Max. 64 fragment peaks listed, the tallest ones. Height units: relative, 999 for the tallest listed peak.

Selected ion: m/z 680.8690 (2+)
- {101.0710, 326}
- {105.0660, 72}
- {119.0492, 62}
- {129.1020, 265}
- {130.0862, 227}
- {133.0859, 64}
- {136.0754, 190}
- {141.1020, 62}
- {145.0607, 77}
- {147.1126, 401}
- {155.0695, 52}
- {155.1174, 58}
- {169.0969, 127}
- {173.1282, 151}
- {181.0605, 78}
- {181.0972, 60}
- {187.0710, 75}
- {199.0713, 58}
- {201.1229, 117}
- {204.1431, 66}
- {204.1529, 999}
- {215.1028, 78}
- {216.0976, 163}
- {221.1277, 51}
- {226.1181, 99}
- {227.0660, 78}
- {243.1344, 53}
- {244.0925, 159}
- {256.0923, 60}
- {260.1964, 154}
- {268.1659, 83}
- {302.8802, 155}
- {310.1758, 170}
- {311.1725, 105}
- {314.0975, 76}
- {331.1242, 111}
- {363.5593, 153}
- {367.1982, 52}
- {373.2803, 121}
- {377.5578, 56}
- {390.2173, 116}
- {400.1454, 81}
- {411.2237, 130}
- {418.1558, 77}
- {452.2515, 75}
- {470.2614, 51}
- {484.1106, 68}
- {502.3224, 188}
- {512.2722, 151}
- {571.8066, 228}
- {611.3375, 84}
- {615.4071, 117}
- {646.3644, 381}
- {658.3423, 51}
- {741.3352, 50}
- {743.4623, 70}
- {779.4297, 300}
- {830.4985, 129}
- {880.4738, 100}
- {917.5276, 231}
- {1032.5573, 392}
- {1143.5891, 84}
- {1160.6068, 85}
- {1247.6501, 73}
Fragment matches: 101.0710: imm(Q); 129.1020: y1-H2O; 130.0862: y1-NH3; 147.1126: y1; 173.1282: a2; 201.1229: b2; 260.1964: y2; 311.1725: b3-H2O; 331.1242: int SQD; 373.2803: y3; 418.1558: int SQDS; 502.3224: y4; 571.8066: y10-H2O^2; 615.4071: y5; 743.4623: y6; 830.4985: y7; 917.5276: y8; 1032.5573: y9; 1143.5891: y10-NH3; 1160.6068: y10; 1247.6501: y11
Peptide: LSQDSSQIELLK - 0.99
Molecular formula: C58H101N15O22; Share of listed intensity explained: 41%; Bonds covered: 11 of 11; Order not shown by the fragments: none

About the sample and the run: The biological source of the sample is Mus musculus. Conditions of this sample: treatment: IgG control pull-down. Peptides were generated by digestion with trypsin. Run on Q Exactive, fragmented with HCD.